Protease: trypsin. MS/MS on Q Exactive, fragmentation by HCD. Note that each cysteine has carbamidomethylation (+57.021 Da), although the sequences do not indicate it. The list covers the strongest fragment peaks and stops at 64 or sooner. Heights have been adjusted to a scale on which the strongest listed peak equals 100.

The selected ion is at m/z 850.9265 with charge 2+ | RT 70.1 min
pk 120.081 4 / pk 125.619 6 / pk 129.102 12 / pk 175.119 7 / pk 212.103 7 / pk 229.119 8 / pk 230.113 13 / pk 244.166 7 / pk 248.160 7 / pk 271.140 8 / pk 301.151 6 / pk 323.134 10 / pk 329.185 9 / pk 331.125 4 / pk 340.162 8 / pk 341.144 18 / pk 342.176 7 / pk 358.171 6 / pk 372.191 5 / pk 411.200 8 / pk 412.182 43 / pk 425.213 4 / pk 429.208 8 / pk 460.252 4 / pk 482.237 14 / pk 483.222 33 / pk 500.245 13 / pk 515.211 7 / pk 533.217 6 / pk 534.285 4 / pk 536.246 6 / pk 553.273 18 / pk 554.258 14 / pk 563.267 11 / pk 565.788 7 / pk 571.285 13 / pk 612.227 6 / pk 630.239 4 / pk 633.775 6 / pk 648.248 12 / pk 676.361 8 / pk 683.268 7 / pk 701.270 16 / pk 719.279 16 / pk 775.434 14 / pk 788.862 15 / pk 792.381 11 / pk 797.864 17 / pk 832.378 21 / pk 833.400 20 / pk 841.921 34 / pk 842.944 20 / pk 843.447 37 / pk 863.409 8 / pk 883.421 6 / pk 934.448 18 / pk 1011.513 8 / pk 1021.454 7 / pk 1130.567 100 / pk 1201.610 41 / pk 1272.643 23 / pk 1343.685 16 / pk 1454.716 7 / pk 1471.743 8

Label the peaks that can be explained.
- 248.160: y2
- 792.381: y7
- 863.409: y8
- 934.448: y9
- 1130.567: y11
- 565.788: y11 2+
- 1201.610: y12
- 1272.643: y13
- 1343.685: y14
- 1471.743: y15
- 230.113: b2
- 358.171: b3
- 429.208: b4
- 500.245: b5
- 571.285: b6
- 1454.716: y15-NH3
- 212.103: b2-H2O
- 340.162: b3-H2O
- 341.144: b3-NH3
- 411.200: b4-H2O
- 412.182: b4-NH3
- 482.237: b5-H2O
- 483.222: b5-NH3
- 553.273: b6-H2O
- 554.258: b6-NH3
- 841.921: prec-H2O 2+
- 271.140: internal-QAA
- 301.151: internal-TQA
- 342.176: internal-QAAA

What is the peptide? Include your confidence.
1. QTQAAAPVAASAEEQKT: 99%

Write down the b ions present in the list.
b2, b3, b4, b5 and b6.

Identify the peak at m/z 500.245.
mz=500.245; ion=b5; description=the first 5 residues (QTQAA), charge 1+

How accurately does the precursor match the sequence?
m/z (calc) = 850.9261; error = +0.4 ppm.